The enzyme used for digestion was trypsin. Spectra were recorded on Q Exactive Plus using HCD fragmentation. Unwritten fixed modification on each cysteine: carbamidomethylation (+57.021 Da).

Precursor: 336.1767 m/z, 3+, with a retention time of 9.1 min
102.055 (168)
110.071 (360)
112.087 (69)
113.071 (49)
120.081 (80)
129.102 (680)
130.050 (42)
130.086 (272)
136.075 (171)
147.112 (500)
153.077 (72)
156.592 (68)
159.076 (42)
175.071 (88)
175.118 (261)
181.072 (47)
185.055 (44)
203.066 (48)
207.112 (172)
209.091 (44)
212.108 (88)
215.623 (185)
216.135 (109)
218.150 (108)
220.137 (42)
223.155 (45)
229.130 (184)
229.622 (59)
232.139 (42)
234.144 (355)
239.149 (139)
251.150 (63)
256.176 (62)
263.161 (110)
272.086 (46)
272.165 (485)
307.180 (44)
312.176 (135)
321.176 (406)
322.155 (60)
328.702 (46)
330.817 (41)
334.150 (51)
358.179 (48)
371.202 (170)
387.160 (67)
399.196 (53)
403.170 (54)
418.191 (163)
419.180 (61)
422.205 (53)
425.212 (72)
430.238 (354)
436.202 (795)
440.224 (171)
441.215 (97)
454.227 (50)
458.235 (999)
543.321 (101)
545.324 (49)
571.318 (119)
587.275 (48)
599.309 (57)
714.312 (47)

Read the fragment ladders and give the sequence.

For the precursor at m/z 336.1767 in charge state 3+, the neutral mass is 1005.508 Da.

y series read C-terminus first; origin at water plus a proton (19.018):
y1 147.112: +128.094 = K
y2 234.144: +87.032 = S
y3 321.176: +87.032 = S
y4 436.202: +115.026 = D
Between the last y ion and the whole peptide (MH+): 570.31 = a stretch of undetermined residues

The b ions, taken from the N-terminus, build up from a proton (1.007):
b2 256.176: +255.169 = possibly R + V
b3 371.202: +115.026 = D
b4 458.235: +87.033 = S
b5 571.318: +113.083 = L/I

That gives (255.169 Da)DSLDSSK; these steps do not settle the rest. L is written for L/I.

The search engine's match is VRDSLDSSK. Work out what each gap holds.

The gap of 255.169 is VR, calculated 255.170.
The peptide's calculated mass is 1005.509 Da.

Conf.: 99%
Assigned peaks:
458.24 → b4
436.20 → y4
129.10 → y1-H2O
147.11 → y1
321.18 → y3
234.14 → y2
430.24 → a4
130.09 → y1-NH3
440.22 → b4-H2O
371.20 → b3
418.19 → y4-H2O
239.15 → b2-NH3
571.32 → b5
216.14 → y2-H2O
543.32 → a5
175.07 → internal SS
112.09 → immonium R-NH3
256.18 → b2
419.18 → y4-NH3
229.62 → b4++
454.23 → y8++
203.07 → internal DS
185.06 → internal DS-H2O